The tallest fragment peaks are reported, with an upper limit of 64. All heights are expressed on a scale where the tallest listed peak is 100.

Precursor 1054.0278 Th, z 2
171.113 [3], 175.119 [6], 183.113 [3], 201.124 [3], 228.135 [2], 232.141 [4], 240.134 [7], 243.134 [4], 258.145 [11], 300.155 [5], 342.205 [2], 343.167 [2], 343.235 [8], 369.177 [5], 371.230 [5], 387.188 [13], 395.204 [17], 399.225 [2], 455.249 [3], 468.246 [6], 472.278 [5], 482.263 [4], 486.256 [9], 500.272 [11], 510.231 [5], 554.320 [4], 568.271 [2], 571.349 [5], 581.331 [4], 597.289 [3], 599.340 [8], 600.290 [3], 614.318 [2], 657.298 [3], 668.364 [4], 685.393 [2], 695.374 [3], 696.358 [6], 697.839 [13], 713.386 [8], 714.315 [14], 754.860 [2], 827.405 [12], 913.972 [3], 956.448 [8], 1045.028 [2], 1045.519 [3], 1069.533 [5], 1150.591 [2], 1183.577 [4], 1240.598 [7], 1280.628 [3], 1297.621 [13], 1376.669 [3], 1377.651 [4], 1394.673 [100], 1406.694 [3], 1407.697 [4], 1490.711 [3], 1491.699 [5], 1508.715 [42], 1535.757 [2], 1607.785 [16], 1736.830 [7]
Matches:
- LSGLEVNPGGNLELGFDYGR [0.99]
PTMs: none
Monoisotopic mass: 2106.0382 Da
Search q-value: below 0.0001
Protein's organism: Photorhabdus laumondii
Observed mass: 2106.041 Da
Residues whose order the peaks leave open: L1-S2
Peaks accounted for: 171.113 [GL internal]; 175.119 [y1+]; 183.113 [b2-H2O+]; 201.124 [b2+]; 228.135 [NL internal]; 232.141 [y2+]; 240.134 [b3-H2O+]; 243.134 [LE internal]; 258.145 [b3+]; 300.155 [GLE internal]; 342.205 [LEV internal]; 343.167 [EVN internal]; 343.235 [a4+]; 371.230 [b4+]; 387.188 [SGLE internal]; 395.204 [y3+]; 399.225 [GLEV internal]; 472.278 [a5+]; 482.263 [b5-H2O+]; 500.272 [b5+]; 510.231 [y4+]; 568.271 [PGGNLE internal]; 571.349 [a6+]; 581.331 [b6-H2O+]; 599.340 [b6+]; 657.298 [y5+]; 685.393 [a7+]; 695.374 [b7-H2O+]; 696.358 [b7-NH3+]; 697.839 [y13++]; 713.386 [b7+]; 714.315 [y6+]; 754.860 [y14++]; 827.405 [y7+]; 956.448 [y8+]; 1045.028 [p-H2O++]; 1045.519 [p-NH3++]; 1069.533 [y9+]; 1183.577 [y10+]; 1240.598 [y11+]; 1297.621 [y12+]; 1377.651 [y13-NH3+]; 1394.673 [y13+]; 1490.711 [y14-H2O+]; 1491.699 [y14-NH3+]; 1508.715 [y14+]; 1607.785 [y15+]; 1736.830 [y16+]

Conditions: Organism(s): Photorhabdus laumondii. The digest was prepared with trypsin. Measured on Q Exactive.